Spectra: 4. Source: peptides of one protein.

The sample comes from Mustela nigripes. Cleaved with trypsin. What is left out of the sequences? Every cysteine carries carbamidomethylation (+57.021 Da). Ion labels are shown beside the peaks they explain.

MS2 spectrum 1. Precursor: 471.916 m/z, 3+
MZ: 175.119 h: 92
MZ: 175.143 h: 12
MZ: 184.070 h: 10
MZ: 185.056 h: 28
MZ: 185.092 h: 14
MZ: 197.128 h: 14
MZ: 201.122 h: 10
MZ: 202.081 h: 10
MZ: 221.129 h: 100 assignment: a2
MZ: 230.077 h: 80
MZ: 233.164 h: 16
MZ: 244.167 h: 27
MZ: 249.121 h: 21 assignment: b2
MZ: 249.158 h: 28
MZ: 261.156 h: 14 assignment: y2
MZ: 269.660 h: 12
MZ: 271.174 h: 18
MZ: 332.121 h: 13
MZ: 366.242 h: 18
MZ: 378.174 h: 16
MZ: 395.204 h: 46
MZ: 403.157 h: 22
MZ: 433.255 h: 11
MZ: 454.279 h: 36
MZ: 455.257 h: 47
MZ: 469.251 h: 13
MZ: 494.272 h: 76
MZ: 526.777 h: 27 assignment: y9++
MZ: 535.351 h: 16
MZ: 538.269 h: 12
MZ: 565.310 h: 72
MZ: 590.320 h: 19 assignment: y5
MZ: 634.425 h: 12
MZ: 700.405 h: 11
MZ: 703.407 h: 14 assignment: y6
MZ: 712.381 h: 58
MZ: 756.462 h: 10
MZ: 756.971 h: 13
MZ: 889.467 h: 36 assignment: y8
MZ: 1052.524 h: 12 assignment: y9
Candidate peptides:
#1 TFLYGELSNKNK: 0.99

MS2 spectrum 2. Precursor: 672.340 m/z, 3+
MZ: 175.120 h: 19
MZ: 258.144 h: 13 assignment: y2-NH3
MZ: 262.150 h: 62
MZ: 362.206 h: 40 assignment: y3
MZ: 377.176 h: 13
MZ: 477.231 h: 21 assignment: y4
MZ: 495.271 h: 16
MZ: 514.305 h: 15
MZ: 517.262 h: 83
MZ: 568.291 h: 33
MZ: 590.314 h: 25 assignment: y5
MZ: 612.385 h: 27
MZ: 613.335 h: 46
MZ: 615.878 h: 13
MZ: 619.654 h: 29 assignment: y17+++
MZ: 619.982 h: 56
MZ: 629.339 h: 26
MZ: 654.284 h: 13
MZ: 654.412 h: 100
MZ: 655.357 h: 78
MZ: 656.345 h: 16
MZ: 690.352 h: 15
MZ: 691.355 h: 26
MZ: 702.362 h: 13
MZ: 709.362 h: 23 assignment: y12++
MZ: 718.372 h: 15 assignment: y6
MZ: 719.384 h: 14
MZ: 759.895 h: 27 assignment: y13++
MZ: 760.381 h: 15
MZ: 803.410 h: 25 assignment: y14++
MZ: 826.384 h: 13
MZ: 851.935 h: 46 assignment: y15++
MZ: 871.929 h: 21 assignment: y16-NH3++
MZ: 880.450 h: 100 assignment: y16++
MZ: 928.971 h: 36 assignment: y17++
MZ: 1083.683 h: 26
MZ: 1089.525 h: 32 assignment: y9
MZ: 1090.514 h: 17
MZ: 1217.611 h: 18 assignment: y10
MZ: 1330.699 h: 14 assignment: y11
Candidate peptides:
#1 GTPGPSTSLKENQQLDSQK: 0.99

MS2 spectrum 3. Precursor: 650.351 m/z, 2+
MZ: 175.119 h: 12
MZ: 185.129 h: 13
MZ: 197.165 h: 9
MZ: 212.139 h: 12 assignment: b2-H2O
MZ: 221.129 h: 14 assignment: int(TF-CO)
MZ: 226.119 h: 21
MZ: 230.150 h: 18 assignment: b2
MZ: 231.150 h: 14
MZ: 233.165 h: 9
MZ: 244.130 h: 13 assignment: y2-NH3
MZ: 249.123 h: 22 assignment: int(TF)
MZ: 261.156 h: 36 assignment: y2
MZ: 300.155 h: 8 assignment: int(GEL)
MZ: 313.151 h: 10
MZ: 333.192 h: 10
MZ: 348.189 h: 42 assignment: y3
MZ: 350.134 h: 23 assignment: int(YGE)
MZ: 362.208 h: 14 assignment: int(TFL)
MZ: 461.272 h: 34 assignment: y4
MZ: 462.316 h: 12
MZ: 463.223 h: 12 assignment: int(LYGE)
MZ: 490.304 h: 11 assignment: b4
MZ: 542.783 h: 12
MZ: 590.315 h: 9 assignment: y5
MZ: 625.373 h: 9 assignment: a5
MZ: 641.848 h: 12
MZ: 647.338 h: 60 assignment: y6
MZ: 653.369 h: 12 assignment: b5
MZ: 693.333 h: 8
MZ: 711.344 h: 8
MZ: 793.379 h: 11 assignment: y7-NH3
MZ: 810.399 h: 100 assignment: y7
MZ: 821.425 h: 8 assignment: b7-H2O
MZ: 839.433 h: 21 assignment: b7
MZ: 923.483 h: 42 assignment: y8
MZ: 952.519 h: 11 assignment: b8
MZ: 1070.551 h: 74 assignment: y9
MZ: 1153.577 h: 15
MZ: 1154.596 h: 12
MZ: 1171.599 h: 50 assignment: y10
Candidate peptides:
#1 KTFLYGELSNK: 0.99

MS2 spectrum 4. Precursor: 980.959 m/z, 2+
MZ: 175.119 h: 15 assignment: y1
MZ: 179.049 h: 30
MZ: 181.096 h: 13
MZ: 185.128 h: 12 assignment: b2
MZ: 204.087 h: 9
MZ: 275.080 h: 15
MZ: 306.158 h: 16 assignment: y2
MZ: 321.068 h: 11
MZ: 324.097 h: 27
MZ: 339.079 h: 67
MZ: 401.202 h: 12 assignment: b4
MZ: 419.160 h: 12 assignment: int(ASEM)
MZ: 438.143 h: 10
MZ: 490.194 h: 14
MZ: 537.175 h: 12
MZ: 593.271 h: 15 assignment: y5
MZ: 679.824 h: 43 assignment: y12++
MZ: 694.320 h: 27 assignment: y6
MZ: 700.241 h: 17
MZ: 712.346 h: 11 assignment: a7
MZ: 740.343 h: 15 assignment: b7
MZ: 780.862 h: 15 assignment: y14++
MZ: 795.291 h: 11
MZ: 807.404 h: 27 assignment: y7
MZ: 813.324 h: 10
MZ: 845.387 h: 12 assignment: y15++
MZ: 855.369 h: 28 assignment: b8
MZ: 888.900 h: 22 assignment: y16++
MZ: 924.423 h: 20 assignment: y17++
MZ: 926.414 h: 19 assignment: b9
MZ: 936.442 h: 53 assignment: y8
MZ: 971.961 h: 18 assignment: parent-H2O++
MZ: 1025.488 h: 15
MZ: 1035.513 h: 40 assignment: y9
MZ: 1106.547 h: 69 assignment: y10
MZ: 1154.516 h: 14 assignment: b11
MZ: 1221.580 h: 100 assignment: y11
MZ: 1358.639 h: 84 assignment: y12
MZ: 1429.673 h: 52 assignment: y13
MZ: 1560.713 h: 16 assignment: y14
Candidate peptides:
#1 IASEMAHDAVELTSAEMR: 0.99

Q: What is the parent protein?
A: A-kinase anchor protein 4 (AKAP4, A0A8U0MUB6, Mustela putorius).

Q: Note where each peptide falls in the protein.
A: IASEMAHDAVELTSAEMR (261-278), KTFLYGELSNK (290-300), TFLYGELSNKNK (291-302), GTPGPSTSLKENQQLDSQK (596-614).

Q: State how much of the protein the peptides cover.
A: They cover 6% of the protein, 50 of its 847 residues.